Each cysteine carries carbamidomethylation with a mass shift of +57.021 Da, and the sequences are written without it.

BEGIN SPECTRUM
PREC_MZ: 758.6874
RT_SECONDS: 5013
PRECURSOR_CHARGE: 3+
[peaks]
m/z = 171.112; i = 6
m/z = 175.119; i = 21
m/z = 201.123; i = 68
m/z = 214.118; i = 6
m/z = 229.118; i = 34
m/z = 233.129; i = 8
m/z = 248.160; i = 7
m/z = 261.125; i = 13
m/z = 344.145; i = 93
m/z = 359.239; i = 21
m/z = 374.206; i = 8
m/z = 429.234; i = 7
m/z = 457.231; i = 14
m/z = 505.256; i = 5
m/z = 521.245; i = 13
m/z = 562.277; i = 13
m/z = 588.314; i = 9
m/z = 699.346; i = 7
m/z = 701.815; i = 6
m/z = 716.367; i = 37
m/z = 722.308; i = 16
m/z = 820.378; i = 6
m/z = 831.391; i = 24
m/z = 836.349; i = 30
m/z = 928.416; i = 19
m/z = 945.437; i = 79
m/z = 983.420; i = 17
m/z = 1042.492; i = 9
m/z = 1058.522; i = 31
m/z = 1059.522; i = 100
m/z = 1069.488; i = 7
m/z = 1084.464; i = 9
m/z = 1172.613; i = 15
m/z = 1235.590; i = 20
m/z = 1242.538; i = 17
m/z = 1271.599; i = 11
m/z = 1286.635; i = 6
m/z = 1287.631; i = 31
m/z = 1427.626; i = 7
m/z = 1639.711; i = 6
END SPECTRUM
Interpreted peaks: y1 175.119 | y4 505.256 | y5 562.277 | y6 722.308 | y7 836.349 | y8 983.420 | y9 1084.464 | y11 1242.538 | y13 1427.626 | b2 214.118
Shortlist:
* VNPYIM[+15.9949]IGQGTTFNCGGLCR (prob. 99%)
Formula: C96H152N28O30S3
Calculated monoisotopic mass: 2273.0391 Da
Measured neutral mass: 2273.040 Da
Stretches of unproven order: V1-N2, P3-I7, G8-Q9, G10-T11, G17-C19
Likely also present: DIDILNDQNDALR [z=2] - b2 229.118 | b3 344.145 | y3 359.239 | b4 457.231 | y5 588.314 | y6 716.367 | y7 831.391 | y8 945.437 | y9 1058.522 | y11 1286.635

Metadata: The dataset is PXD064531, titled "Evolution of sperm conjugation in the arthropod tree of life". The study traces how sperm conjugation evolved across arthropods and uses comparative proteomics of spermatostyles (sperm conjugate structures) from true bugs to test for molecular convergence with beetles. Spermatostyles pooled from several males were prepared in two replicate samples per species, each split into four gel slices. Sample conditions: organism: Cuerna striata; material: spermatostyles (pooled from several males); extract: SDS-PAGE gel slice, in-gel tryptic digest; fraction: gel slice 2. For digestion, trypsin was used. Measured on Orbitrap Fusion Lumos.